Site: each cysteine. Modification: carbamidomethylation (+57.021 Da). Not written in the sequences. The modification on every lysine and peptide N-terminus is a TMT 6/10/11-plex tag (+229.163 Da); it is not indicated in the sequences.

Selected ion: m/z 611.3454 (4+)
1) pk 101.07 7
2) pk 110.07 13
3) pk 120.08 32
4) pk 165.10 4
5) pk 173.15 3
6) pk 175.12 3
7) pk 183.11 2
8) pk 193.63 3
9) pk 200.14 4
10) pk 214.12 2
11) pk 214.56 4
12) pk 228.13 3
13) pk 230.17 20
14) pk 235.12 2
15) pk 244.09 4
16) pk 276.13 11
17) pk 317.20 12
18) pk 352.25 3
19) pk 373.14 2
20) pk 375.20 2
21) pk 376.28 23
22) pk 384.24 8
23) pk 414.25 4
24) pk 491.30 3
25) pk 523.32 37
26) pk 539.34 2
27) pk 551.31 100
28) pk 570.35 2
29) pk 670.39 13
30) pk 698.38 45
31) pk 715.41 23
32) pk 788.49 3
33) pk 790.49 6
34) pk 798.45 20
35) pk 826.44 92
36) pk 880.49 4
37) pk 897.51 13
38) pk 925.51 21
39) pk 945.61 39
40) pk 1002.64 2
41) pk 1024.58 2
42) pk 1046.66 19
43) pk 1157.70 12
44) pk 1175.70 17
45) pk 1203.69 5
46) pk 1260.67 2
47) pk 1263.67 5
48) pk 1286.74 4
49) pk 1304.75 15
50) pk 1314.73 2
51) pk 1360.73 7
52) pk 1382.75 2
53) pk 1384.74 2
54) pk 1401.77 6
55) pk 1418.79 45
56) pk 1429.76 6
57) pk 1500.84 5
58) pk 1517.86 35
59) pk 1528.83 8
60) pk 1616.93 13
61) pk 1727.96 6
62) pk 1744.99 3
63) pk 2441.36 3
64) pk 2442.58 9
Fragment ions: 551.31 b3, 826.44 b5, 1418.79 y8, 698.38 b4, 945.61 y4, 523.32 a3, 1517.86 y9, 120.08 F immonium, 376.28 y1, 925.51 b6, 230.17 whole tag, 798.45 a5, 1046.66 y5, 1175.70 y6, 1304.75 y7, 1616.93 y10, 110.07 H immonium, 670.39 a4, 897.51 a6, 1157.70 y6-18, 317.20 b1, 276.13 int FQ, 101.07 Q immonium, 1401.77 y8-17, 1727.96 y11-17, 1500.84 y9-17, 414.25 b2, 1286.74 y7-18, 200.14 int QV-28, 244.09 int NE, 491.30 y2, 1744.99 y11, 228.13 int QV, 570.35 int PKD, 1024.58 b7, 375.20 int FQV, 235.12 int PH, 373.14 int NEE, 214.12 int VN
Sequences that fit:
1) SPHFQVVNEETPKDK (99%)
Modifications: only the fixed ones
Chemical formula: C101[13C]12H179N24[15N]3O32
Mass error: +0.1 ppm
Intensity explained: 85%
Bond coverage: 13 of 14
From protein: Rab GTPase-activating protein 1 (RABGAP1, Q9Y3P9)
Protein positions: 389-403
Residues whose order the peaks leave open: P12-K13

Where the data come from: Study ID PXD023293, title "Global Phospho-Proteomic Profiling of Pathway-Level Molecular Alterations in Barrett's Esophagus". The sample was prepared from Homo sapiens. Protein digestion was performed with trypsin. Acquired on Q Exactive HF-X. Peaks come from MaxQuant's processed lists, in which most multiply charged fragments are given as 1+.